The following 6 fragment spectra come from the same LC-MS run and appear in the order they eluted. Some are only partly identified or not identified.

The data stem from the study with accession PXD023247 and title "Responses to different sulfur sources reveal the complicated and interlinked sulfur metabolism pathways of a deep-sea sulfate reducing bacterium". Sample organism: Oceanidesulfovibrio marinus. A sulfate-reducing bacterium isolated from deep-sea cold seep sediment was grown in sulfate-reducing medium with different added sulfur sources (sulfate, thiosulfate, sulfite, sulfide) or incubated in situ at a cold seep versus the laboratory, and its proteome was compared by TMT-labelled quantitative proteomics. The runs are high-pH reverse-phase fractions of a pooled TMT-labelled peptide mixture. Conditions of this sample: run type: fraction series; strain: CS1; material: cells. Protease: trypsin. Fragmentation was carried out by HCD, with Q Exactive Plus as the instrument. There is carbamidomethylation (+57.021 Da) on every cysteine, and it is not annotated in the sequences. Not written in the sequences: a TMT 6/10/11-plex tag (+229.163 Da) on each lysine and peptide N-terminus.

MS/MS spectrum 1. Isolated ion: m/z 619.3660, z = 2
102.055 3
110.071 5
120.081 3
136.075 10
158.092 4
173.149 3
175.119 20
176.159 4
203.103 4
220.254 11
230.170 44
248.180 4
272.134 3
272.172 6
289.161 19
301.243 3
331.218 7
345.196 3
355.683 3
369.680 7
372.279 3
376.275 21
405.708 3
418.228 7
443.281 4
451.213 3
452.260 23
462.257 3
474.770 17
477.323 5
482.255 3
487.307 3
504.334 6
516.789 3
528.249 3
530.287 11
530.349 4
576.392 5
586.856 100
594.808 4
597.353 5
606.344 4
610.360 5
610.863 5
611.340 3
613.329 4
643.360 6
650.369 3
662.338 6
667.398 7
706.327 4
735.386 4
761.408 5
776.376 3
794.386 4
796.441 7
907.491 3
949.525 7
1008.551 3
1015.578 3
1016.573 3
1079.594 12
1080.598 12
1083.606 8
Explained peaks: y1 (376.275), y2 (477.323), y3 (576.392), b1 (331.218), b2 (462.257), b4 (662.338), b5 (761.408), parent-H2O++ (610.360), immonium E (102.055), whole tag (230.170), parent-H2O++ iso1 (610.863)
Best match: TMAEVTK (50%)
Measured neutral mass: 1236.717 Da

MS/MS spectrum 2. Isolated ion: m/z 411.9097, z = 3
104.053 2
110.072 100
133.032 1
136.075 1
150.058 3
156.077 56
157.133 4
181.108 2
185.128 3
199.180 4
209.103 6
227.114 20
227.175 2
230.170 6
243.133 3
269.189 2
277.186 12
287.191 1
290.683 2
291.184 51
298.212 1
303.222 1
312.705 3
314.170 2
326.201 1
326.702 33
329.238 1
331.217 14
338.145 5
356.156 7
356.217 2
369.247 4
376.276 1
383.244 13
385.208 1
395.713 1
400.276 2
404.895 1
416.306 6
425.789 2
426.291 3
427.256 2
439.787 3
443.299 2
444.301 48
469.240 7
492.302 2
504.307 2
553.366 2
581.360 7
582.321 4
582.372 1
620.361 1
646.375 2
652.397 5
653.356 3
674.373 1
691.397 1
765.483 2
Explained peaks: y1 (156.077), y2 (227.114), y3 (356.156), y4 (469.240), y5 (582.321), y6 (653.356), y7++ (395.713), b1 (331.217), b2 (444.301), b3 (581.360), b3++ (291.184), b4 (652.397), b4++ (326.702), b5 (765.483), b5++ (383.244), b6++ (439.787), b7++ (504.307), y2-H2O (209.103), y3-H2O (338.145), b2-H2O (426.291), a1 (303.222), a2 (416.306), a3 (553.366), internal AL-CO (157.133), internal AL (185.128), internal LI-CO (199.180), internal LI (227.175), internal IE (243.133), internal ALI (298.212), internal IEA (314.170), internal LIE (356.217), internal ALIE (427.256), immonium H (110.072), whole tag (230.170)
Best match: TLHALIEAH (99%)
Calculated mass: 1232.7080 Da
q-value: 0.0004
Measured neutral mass: 1232.707 Da
Termini: one end was not made by the enzyme
Order taken from the database: none

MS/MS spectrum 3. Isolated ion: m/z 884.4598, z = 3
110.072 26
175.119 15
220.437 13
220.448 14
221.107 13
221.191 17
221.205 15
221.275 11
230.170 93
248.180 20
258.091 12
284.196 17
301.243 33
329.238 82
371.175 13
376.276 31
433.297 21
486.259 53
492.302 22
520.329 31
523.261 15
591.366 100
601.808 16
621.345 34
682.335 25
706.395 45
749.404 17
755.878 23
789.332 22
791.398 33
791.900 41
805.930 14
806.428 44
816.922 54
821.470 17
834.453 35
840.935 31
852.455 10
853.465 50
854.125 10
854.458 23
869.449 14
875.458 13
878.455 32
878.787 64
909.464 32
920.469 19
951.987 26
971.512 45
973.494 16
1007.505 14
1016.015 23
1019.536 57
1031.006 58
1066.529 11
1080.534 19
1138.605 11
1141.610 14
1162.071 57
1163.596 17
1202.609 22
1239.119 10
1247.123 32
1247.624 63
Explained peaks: no assignments
Best match: none found
Measured neutral mass: 2650.358 Da

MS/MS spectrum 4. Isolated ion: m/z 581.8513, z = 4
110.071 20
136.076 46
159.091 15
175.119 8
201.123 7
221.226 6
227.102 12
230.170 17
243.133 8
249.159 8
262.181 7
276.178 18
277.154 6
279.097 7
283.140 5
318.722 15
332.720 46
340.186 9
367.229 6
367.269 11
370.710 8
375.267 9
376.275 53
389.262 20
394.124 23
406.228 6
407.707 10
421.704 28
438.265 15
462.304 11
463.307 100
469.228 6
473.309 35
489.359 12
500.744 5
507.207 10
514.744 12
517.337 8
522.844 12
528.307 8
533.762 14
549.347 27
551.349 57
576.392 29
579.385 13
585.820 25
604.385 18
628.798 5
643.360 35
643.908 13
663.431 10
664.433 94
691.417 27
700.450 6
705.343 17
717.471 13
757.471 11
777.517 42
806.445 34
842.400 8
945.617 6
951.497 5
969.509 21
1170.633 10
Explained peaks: y1 (376.275), y2++ (367.269), y4 (945.617), y4++ (473.309), y5++ (522.844), y6++ (579.385), y7++ (643.908), y8++ (700.450), y9++ (757.471), b4 (643.360), whole tag (230.170)
Best match: AVENPANIELVPDKK (99%)
Calculated mass: 2323.3720 Da
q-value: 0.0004
Measured neutral mass: 2323.376 Da
Termini: one end was not made by the enzyme
Order taken from the database: A1-N4, P5-A6, P12-D13

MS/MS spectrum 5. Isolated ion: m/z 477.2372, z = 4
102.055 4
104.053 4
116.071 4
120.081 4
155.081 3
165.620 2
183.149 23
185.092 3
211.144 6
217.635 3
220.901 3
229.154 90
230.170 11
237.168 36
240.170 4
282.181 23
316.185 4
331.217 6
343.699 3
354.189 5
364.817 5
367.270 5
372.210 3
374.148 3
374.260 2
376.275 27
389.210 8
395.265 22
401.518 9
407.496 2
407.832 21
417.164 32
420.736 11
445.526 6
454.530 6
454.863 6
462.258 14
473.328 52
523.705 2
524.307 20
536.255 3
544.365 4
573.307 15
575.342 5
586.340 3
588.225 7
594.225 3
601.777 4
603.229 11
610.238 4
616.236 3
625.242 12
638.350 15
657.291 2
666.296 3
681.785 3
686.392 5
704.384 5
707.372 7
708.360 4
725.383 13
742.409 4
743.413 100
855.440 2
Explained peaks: y1 (376.275), y2 (473.328), y2++ (237.168), y3 (544.365), y7++ (536.255), y8++ (601.777), y9++ (666.296), b1 (331.217), b2 (462.258), b3 (575.342), b4 (704.384), y9-H2O++ (657.291), internal IAP (282.181), immonium E (102.055), immonium M (104.053), whole tag (230.170)
Best match: TMLEMCSEIAPK with a calcium ion in place of two protons (+37.947 Da) (unlocalised) (90%)
Taxon: Oceanidesulfovibrio marinus
Measured neutral mass: 1904.920 Da

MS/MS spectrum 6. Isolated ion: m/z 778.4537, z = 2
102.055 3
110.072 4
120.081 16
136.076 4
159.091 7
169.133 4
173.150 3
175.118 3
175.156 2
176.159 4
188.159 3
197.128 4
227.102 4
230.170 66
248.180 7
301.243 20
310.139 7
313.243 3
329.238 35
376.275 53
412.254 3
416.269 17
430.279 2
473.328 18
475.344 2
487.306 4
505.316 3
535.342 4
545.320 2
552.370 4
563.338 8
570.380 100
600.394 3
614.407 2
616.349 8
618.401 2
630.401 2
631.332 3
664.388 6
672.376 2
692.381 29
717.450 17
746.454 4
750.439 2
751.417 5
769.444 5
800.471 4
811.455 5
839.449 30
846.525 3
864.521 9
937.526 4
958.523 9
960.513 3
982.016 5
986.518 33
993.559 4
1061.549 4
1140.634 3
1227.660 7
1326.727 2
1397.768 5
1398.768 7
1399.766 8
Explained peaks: y1 (376.275), y2 (473.328), y3 (570.380), y4 (717.450), y5 (864.521), y6 (993.559), y7 (1140.634), y8 (1227.660), b1 (329.238), b2 (416.269), b3 (563.338), b4 (692.381), b5 (839.449), b6 (986.518), y3-H2O (552.370), a1 (301.243), a3 (535.342), a4 (664.388), a5 (811.455), a6 (958.523), parent-H2O++ (769.444), immonium E (102.055), immonium F (120.081), whole tag (230.170)
Best match: VSFEFFPPK (99%)
Calculated mass: 1554.8852 Da
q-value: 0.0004
Taxon: Oceanidesulfovibrio marinus
Measured neutral mass: 1554.893 Da
Termini: one end was not made by the enzyme
Order taken from the database: none